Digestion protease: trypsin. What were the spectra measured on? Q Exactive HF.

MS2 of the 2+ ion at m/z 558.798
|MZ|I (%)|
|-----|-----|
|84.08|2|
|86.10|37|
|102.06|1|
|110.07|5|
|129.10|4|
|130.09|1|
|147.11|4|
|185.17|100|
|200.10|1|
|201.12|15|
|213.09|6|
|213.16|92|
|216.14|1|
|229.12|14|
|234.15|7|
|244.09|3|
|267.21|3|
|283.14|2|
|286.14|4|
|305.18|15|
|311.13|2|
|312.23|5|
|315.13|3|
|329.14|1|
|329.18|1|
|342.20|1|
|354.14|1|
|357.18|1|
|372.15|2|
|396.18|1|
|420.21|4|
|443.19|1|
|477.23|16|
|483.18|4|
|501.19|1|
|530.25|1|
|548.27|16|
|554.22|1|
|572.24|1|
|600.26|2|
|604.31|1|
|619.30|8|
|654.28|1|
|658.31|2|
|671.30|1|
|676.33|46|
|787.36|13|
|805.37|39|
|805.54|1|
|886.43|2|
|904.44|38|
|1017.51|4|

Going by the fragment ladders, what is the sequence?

Since the precursor at m/z 558.798 has charge 2+, its neutral mass is 1115.581 Da.

y ions: C-terminus first, starting mass water plus a proton (19.018):
y1 147.11: +128.09 = K
y2 234.15: +87.04 = S
y3 305.18: +71.03 = A
y4 420.21: +115.03 = D
y5 477.23: +57.02 = G
y6 548.27: +71.04 = A
y7 619.30: +71.03 = A
y8 676.33: +57.03 = G
y9 805.37: +129.04 = E
y10 904.44: +99.07 = V
y11 1017.51: +113.07 = L/I
Last y ion to whole peptide (MH+): 99.08 = V

Reading from the N-terminal end, the b series starts at a proton (1.007):
b2 213.16: +212.15 = possibly L/I + V (order not shown)
b3 312.23: +99.07 = V

Answer: the peptide is VLVEGAAGDASK, with calculated mass 1115.582 Da. The mass differences alone cannot distinguish L from I.

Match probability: 99%
Ions assigned: y(1) (147.11) | y(2) (234.15) | y(3) (305.18) | y(4) (420.21) | y(5) (477.23) | y(6) (548.27) | y(7) (619.30) | y(8) (676.33) | y(9) (805.37) | y(10) (904.44) | y(11) (1017.51) | b(2) (213.16) | b(3) (312.23) | y(1)-H2O (129.10) | y(1)-NH3 (130.09) | y(2)-H2O (216.14) | y(8)-H2O (658.31) | y(9)-H2O (787.36) | y(10)-H2O (886.43) | a(2) (185.17) | int(GAA) (200.10) | int(VE-CO) (201.12) | int(VE) (229.12) | int(AGD) (244.09) | int(VEG) (286.14) | int(AAGD) (315.13) | int(EGAA) (329.14) | int(LVE) (342.20) | int(VEGA) (357.18) | imm. K-NH3 (84.08) | imm. L/I (86.10) | imm. E (102.06)